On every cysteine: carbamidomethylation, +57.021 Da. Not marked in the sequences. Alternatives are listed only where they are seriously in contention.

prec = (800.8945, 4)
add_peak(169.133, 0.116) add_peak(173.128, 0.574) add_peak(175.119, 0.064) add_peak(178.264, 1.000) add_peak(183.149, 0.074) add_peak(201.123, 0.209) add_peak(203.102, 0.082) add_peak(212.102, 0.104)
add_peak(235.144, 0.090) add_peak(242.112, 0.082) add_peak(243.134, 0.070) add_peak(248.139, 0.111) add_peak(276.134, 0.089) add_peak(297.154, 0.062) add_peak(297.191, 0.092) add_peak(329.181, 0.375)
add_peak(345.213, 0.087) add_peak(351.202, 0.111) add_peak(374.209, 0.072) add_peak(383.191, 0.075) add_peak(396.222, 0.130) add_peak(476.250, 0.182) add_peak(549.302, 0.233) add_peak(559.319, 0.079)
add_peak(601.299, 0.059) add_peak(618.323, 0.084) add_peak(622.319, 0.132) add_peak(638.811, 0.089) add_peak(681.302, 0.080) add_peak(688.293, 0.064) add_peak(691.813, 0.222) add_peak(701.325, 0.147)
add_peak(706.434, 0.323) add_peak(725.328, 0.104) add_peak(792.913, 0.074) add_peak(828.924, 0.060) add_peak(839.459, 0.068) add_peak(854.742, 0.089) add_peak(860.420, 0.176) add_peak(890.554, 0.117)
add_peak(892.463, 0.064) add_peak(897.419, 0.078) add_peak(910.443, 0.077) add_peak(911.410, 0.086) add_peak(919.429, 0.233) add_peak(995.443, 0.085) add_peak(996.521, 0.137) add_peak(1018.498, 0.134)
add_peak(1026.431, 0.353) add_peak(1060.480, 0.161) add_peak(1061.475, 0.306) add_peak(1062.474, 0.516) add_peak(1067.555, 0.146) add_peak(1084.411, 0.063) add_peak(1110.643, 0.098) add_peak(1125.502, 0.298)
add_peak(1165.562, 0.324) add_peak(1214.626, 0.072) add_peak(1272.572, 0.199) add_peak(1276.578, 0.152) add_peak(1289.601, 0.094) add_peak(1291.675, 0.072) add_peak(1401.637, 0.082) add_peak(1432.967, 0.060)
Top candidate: AGAPVPEPPSEEQQQALEQFASAAAHSTPVR (0.90)
Mods: none; Elemental formula: C138H214N40O48; Precursor mass error: -1.4 ppm; Intensity explained: 14%; Backbone bonds with an ion: 11 of 30; Source protein: Erythrocyte membrane protein band 4.1 like 3 (EPB41L3, A0A2I3LM92); Position in protein: 174-204; Precursor neutral mass: 3199.549 Da
Fragment matches:
add_peak(169.133, 0.116)(none) add_peak(173.128, 0.574)(none) add_peak(175.119, 0.064)(y1) add_peak(178.264, 1.000)(none) add_peak(183.149, 0.074)(none) add_peak(201.123, 0.209)(none) add_peak(203.102, 0.082)(none) add_peak(212.102, 0.104)(none)
add_peak(235.144, 0.090)(none) add_peak(242.112, 0.082)(none) add_peak(243.134, 0.070)(none) add_peak(248.139, 0.111)(none) add_peak(276.134, 0.089)(none) add_peak(297.154, 0.062)(b4) add_peak(297.191, 0.092)(none) add_peak(329.181, 0.375)(none)
add_peak(345.213, 0.087)(none) add_peak(351.202, 0.111)(none) add_peak(374.209, 0.072)(none) add_peak(383.191, 0.075)(none) add_peak(396.222, 0.130)(b5) add_peak(476.250, 0.182)(none) add_peak(549.302, 0.233)(none) add_peak(559.319, 0.079)(y5)
add_peak(601.299, 0.059)(none) add_peak(618.323, 0.084)(none) add_peak(622.319, 0.132)(b7) add_peak(638.811, 0.089)(none) add_peak(681.302, 0.080)(none) add_peak(688.293, 0.064)(none) add_peak(691.813, 0.222)(none) add_peak(701.325, 0.147)(none)
add_peak(706.434, 0.323)(none) add_peak(725.328, 0.104)(none) add_peak(792.913, 0.074)(y15^2+) add_peak(828.924, 0.060)(none) add_peak(839.459, 0.068)(none) add_peak(854.742, 0.089)(none) add_peak(860.420, 0.176)(y24^3+) add_peak(890.554, 0.117)(none)
add_peak(892.463, 0.064)(y17^2+) add_peak(897.419, 0.078)(none) add_peak(910.443, 0.077)(none) add_peak(911.410, 0.086)(none) add_peak(919.429, 0.233)(none) add_peak(995.443, 0.085)(none) add_peak(996.521, 0.137)(y10) add_peak(1018.498, 0.134)(none)
add_peak(1026.431, 0.353)(none) add_peak(1060.480, 0.161)(none) add_peak(1061.475, 0.306)(none) add_peak(1062.474, 0.516)(none) add_peak(1067.555, 0.146)(y11) add_peak(1084.411, 0.063)(none) add_peak(1110.643, 0.098)(none) add_peak(1125.502, 0.298)(none)
add_peak(1165.562, 0.324)(none) add_peak(1214.626, 0.072)(y12) add_peak(1272.572, 0.199)(b13-NH3) add_peak(1276.578, 0.152)(none) add_peak(1289.601, 0.094)(b13) add_peak(1291.675, 0.072)(none) add_peak(1401.637, 0.082)(none) add_peak(1432.967, 0.060)(none)

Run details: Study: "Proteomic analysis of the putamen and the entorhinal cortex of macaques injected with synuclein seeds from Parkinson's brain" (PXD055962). Recorded for this sample: organism: Papio (baboon). Proteins were digested with trypsin. Recorded with HCD fragmentation (instrument: Orbitrap Fusion Lumos).